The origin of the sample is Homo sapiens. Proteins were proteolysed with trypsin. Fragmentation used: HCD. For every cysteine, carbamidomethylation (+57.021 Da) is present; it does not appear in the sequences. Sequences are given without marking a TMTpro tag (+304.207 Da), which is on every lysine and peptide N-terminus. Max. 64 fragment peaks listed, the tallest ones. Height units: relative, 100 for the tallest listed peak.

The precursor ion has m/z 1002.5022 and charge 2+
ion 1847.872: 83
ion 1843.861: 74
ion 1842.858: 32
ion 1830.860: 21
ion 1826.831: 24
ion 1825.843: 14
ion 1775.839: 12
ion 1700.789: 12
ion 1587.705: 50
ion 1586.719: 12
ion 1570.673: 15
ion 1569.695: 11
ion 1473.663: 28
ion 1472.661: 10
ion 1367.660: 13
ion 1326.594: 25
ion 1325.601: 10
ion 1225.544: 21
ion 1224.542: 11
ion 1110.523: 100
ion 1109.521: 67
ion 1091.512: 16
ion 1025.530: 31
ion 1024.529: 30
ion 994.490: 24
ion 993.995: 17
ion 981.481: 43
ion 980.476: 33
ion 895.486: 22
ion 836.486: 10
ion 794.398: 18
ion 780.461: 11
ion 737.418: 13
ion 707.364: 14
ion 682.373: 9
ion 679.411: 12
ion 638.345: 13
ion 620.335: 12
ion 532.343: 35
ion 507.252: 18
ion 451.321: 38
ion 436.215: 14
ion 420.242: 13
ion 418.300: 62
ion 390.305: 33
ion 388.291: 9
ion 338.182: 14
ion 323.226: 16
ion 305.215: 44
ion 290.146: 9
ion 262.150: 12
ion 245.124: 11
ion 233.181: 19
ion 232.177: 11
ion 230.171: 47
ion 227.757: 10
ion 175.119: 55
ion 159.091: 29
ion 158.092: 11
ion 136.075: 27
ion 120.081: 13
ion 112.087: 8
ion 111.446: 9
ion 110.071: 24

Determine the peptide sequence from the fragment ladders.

Precursor at m/z 1002.5022 and 2+, hence neutral mass 2002.990 Da.

Start at 19.018 (water plus a proton) and follow the y series from the C-terminus:
y1 175.119: +156.101 = R
y2 262.150: +87.031 = S
y4 436.215: +174.065 = possibly S + S
y5 507.252: +71.037 = A
y6 620.335: +113.083 = L/I
y7 707.364: +87.029 = S
y8 794.398: +87.034 = S
y9 980.476: +186.078 = W
y10 1109.521: +129.045 = E
y11 1224.542: +115.021 = D
y12 1325.601: +101.059 = T
y13 1472.661: +147.060 = F
y14 1586.719: +114.058 = N
Final y -> MH+: 417.28 = L/I with the terminal +304.21

b series (read from the N-terminus; start 1.007, a proton):
b1 418.300: +417.293 = L/I with the terminal +304.21
b2 532.343: +114.043 = N
b3 679.411: +147.068 = F
b4 780.461: +101.050 = T
b5 895.486: +115.025 = D
b6 1024.529: +129.043 = E

Putting the steps together: LNFTDEWSSLA{174.065}SR. This is not a full sequence. Mass does not tell L from I, so L stands for either.

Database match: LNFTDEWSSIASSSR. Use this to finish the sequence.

174.065: SS, 174.064 by calculation
The peptide's calculated mass is 2002.992 Da.

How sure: confident
Ions assigned: 112.087 = immonium R-NH3, 120.081 = immonium F, 158.092 = y1-NH3+, 159.091 = immonium W, 175.119 = y1+, 245.124 = y2-NH3+, 262.150 = y2+, 305.215 = cleaved tag, 390.305 = a1+, 418.300 = b1+, 436.215 = y4+, 507.252 = y5+, 532.343 = b2+, 620.335 = y6+, 679.411 = b3+, 707.364 = y7+, 780.461 = b4+, 794.398 = y8+, 895.486 = b5+, 980.476 = y9+, 993.995 = p-NH3++, 994.490 = p-NH3++ M+1, 1024.529 = b6+, 1025.530 = b6+ M+1, 1091.512 = y10-H2O+, 1109.521 = y10+, 1224.542 = y11+, 1325.601 = y12+, 1367.660 = b9-NH3+, 1472.661 = y13+, 1569.695 = y14-NH3+, 1586.719 = y14+